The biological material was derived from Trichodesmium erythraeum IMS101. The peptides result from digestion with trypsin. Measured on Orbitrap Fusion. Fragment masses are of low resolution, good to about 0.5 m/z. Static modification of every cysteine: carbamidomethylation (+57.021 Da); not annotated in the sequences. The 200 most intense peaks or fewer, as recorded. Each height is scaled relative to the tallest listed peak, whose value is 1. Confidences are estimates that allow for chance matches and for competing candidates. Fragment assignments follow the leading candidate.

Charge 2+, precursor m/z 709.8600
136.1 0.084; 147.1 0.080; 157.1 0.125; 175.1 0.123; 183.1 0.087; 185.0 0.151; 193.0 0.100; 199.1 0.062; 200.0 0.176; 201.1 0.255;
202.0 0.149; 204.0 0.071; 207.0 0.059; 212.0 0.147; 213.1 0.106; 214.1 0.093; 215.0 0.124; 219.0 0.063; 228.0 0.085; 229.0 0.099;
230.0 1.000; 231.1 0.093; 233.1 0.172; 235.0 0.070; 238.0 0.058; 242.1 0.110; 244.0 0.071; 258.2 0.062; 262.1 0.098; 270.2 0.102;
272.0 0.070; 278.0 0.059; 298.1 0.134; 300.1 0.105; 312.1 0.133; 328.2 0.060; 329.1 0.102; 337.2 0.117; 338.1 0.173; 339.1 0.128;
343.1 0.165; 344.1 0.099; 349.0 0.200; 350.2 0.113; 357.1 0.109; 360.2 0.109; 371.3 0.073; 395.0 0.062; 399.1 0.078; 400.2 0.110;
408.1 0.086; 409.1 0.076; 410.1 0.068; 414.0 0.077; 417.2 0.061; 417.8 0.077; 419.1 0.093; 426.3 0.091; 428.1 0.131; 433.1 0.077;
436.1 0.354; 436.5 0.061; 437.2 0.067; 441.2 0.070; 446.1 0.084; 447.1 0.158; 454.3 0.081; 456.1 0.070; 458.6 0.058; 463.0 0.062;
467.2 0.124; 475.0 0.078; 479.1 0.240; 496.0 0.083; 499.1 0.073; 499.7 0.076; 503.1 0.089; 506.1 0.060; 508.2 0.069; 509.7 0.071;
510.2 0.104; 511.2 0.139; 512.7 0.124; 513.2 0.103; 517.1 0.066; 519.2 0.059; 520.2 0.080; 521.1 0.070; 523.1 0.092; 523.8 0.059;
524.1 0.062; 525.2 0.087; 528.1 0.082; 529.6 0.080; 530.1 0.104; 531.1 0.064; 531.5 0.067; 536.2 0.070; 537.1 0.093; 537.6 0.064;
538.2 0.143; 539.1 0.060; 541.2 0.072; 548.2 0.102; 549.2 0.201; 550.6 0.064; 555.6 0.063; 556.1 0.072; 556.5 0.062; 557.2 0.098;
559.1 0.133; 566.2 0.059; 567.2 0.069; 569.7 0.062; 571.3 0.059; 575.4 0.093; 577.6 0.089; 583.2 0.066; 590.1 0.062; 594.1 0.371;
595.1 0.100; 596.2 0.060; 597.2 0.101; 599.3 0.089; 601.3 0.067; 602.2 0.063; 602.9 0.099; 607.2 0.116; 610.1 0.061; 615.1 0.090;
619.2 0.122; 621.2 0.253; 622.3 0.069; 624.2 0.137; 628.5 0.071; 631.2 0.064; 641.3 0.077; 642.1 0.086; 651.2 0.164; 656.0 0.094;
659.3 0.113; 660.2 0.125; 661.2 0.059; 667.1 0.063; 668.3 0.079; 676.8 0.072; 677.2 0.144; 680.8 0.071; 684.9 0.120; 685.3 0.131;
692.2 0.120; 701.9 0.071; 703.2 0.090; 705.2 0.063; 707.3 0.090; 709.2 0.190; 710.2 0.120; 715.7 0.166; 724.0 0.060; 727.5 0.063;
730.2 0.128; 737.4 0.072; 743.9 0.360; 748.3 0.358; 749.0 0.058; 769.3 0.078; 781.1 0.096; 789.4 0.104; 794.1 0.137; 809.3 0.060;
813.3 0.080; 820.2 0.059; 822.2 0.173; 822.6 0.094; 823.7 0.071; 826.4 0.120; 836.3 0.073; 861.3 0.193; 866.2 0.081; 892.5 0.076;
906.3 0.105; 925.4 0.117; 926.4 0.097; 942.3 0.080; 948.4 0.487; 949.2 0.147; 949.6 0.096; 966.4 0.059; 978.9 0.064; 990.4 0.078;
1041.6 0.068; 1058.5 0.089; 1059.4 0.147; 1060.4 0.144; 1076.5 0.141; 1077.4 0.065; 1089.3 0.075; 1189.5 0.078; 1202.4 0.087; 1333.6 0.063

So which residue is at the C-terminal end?
K (lysine).

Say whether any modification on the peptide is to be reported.
No, none to report.

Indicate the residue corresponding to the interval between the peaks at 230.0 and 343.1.
Gap 113.1: leucine or isoleucine (L/I), residue mass 113.1.

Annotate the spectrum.
147.1 y1, 262.1 y2, 349.0 y3, 436.1 y4, 549.2 y5, 677.2 y6, 748.3 y7, 861.3 y8, 948.4 y9, 1076.5 y10, 1189.5 y11, 230.0 b2, 343.1 b3, 244.0 y2-H2O, 419.1 y4-NH3, 659.3 y6-H2O, 660.2 y6-NH3, 1058.5 y10-H2O, 212.0 b2-H2O, 541.2 b5-NH3, 966.4 b9-NH3, 661.2 y6-NH3 13C, 949.2 y9 13C, 1077.4 y10 13C

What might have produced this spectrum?
DNIQSLAQISSDK
Reliability: high

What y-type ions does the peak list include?
y1, y2, y3, y4, y5, y6, y7, y8, y9, y10 and y11.

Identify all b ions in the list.
b2 and b3.